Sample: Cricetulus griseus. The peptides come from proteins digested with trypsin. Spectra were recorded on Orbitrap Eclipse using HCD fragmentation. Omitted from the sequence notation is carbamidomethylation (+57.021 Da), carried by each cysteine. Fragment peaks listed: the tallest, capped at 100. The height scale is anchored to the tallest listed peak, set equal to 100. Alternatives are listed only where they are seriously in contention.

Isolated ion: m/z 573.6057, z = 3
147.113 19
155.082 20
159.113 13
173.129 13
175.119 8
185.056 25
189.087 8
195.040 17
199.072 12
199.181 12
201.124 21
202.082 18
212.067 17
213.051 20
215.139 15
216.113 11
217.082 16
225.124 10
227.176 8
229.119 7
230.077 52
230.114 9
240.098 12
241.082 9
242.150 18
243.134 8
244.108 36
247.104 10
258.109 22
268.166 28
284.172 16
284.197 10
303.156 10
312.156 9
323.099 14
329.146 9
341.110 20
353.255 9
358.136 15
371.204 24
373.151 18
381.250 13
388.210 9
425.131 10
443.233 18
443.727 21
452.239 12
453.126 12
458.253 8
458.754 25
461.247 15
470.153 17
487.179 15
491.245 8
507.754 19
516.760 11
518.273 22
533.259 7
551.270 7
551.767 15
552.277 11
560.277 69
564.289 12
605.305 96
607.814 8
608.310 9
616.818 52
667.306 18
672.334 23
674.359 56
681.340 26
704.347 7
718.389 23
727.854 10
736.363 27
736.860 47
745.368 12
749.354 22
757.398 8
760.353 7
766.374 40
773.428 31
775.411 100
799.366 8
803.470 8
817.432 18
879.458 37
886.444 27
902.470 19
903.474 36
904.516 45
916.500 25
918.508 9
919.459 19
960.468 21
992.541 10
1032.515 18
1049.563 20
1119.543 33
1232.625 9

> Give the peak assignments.
147.113 y1 +K, 284.172 y2 +H, 371.204 y3 +S, 518.273 y4 +F, 605.305 y5 +S, 303.156 y5^2, 718.389 y6 +L, 775.411 y7 +G, 388.210 y7^2, 903.474 y8 +Q, 452.239 y8^2, 1032.515 y9 +E, 516.760 y9^2, 1119.543 y10 +S, 560.277 y10^2, 1232.625 y11 +L, 616.818 y11^2, 681.340 y12^2 +E, 745.368 y13^2 +Q, 230.077 b2 +DN, 358.136 b3 +Q, 487.179 b4 +E, 757.398 y7-H2O, 886.444 y8-NH3, 443.233 y8-H2O^2, 443.727 y8-NH3^2, 507.754 y9-H2O^2, 551.270 y10-H2O^2, 551.767 y10-NH3^2, 607.814 y11-H2O^2, 608.310 y11-NH3^2, 672.334 y12-H2O^2, 736.363 y13-H2O^2, 736.860 y13-NH3^2, 212.067 b2-H2O, 213.051 b2-NH3, 341.110 b3-NH3, 470.153 b4-NH3, 202.082 a2, 173.129 internal LS-CO, 189.087 internal SE-CO, 199.072 internal SE-H2O, 201.124 internal LS, 215.139 internal EL-CO, 217.082 internal SE, 225.124 internal EL-H2O, 230.114 internal QE-CO, 240.098 internal QE-H2O, 243.134 internal EL, 258.109 internal QE

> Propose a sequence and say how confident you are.
DNQELSEQGLSFSHK (0.99)